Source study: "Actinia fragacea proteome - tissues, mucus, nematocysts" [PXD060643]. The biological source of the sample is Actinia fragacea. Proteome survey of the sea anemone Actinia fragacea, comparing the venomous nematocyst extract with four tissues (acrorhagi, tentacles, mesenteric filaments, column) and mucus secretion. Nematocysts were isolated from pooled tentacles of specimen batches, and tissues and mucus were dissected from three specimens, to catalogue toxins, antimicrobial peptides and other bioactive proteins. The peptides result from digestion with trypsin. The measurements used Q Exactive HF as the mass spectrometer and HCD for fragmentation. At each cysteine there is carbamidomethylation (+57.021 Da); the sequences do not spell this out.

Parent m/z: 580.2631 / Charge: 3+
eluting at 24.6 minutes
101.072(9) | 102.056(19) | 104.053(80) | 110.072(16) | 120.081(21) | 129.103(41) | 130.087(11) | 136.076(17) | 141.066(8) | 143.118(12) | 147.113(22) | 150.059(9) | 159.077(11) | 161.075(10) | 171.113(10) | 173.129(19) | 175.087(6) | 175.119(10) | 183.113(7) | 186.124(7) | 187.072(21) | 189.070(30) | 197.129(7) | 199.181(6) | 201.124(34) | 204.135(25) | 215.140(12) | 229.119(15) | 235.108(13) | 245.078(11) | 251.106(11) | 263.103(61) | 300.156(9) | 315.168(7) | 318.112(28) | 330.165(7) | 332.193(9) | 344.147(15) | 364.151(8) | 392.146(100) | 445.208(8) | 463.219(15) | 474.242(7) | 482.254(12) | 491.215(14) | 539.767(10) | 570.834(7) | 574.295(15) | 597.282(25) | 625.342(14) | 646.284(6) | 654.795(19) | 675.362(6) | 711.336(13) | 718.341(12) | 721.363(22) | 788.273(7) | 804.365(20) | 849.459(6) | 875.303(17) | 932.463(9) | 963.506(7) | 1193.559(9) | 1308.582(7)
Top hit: MGEIDN[Deamidated]DNKFNQQGK
Confidence: 99%
Also possible: none close
Modifications: deamidation on N6
Explained intensity: 48%
Backbone bonds with an ion: 13 of 14
Source protein: Major antigen-like (LOC116302485, A0A6P8ILG1)
Observed mass: 1737.767 Da
Order not fixed by the main ion series: N11-Q12
Ions assigned: imm Q at 101.07 | imm E at 102.06 | imm M at 104.05 | imm F at 120.08 | y1-H2O at 129.10 | y1-NH3 at 130.09 | y1 at 147.11 | a2 at 161.08 | y2-H2O at 186.12 | b2 at 189.07 | y2 at 204.14 | internal GEI at 300.16 | y3-NH3 at 315.17 | b3 at 318.11 | y3 at 332.19 | internal IDN[Deamidated] at 344.15 | y8²⁺ at 482.25 | y9²⁺ at 539.77 | y5 at 574.30 | y10²⁺ at 597.28 | y11-NH3²⁺ at 646.28 | y11²⁺ at 654.80 | y12²⁺ at 711.34 | y6 at 721.36 | y14²⁺ at 804.37 | y7 at 849.46 | y8 at 963.51 | y10 at 1193.56 | y11 at 1308.58